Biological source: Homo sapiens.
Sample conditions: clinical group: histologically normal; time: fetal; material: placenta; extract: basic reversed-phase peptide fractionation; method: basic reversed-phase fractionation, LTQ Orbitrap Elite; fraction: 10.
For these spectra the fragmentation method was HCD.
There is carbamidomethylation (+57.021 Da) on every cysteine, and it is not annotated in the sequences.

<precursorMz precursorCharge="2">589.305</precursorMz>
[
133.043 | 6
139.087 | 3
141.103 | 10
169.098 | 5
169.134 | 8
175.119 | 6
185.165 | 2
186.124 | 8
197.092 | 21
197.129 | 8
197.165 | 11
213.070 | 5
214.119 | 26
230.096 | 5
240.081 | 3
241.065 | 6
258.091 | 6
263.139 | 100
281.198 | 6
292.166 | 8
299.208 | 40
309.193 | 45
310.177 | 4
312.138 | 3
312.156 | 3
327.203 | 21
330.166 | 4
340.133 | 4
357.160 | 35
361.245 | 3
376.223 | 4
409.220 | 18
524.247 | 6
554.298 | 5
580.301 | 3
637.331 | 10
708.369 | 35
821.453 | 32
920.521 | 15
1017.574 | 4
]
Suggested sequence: CPVIAIDSFR
Probability: 0.99
Molecular formula: C52H84N14O15S
Theoretical neutral mass: 1176.5961 Da
Matched intensity: 33%
Source protein: Endoplasmic reticulum resident protein 44 (ERP44, Q9BS26)
Taxon: Homo sapiens
Neutral mass: 1176.595 Da
Peaks accounted for:
* 357.16 = b3+
* 708.37 = y6+
* 821.45 = y7+
* 409.22 = y3+
* 920.52 = y8+
* 637.33 = y5+
* 524.25 = y4+
* 175.12 = y1+
* 133.04 = a1+
* 258.09 = b2+
* 230.10 = a2+
* 1017.57 = y9+
* 240.08 = b2-H2O+
* 580.30 = parent-H2O++